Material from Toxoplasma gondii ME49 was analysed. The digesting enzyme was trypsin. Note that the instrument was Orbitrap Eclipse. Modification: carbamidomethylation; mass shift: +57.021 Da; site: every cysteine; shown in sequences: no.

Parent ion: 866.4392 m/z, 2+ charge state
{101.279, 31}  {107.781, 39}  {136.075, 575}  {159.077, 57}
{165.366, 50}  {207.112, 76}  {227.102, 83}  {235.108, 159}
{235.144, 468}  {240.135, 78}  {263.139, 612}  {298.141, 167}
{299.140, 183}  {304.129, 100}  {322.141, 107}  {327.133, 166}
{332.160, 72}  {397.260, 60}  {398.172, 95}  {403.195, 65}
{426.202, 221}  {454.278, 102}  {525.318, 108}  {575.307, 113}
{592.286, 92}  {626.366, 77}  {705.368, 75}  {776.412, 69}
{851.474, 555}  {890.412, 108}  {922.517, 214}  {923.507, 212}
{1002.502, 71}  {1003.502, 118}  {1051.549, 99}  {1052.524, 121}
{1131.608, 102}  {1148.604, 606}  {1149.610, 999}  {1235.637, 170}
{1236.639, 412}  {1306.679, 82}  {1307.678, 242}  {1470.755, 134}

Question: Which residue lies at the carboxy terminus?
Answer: It is lysine (K).

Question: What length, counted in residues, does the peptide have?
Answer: Its length is 16 residues.

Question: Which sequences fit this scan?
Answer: VYYASPEAPQTAGHLK
Probability correct: 0.99

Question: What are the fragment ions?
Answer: 136.08 immonium Y | 159.08 AS internal | 207.11 YA-CO internal | 227.10 PE internal | 235.11 YA internal | 235.14 a2+ | 263.14 b2+ | 298.14 PEA internal | 299.14 YY-CO internal | 304.13 YAS-H2O internal | 322.14 YAS internal | 327.13 YY internal | 397.26 y3+ | 398.17 YYA internal | 426.20 b3+ | 454.28 y4+ | 525.32 y5+ | 592.29 PQTAGH internal | 626.37 y6+ | 851.47 y8+ | 922.52 y9+ | 1051.55 y10+ | 1148.60 y11+ | 1235.64 y12+ | 1306.68 y13+

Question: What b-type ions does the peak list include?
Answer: b2 and b3.

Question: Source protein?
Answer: Transmembrane protein (TGME49_311230, A0A125YPQ0), residues 2960 to 2975.

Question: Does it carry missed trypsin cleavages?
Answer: It has none.

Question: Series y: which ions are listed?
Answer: y3, y4, y5, y6, y8, y9, y10, y11, y12 and y13.